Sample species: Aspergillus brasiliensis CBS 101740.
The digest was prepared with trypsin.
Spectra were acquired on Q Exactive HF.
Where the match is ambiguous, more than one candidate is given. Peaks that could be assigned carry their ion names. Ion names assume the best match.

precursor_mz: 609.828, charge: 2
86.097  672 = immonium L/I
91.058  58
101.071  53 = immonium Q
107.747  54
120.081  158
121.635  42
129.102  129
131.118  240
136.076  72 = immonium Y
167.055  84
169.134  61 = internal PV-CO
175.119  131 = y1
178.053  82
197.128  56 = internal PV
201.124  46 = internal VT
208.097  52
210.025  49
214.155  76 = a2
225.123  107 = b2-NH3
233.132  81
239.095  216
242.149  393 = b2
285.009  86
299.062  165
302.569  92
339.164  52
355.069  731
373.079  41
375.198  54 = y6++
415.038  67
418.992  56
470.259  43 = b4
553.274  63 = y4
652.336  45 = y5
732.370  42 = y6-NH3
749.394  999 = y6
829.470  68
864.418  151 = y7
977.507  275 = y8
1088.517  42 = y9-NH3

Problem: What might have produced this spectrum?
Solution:
#1 IQLDPVTYNR	99%

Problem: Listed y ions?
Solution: y1, y4, y5, y6, y7 and y8.

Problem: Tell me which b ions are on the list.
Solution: b2 and b4.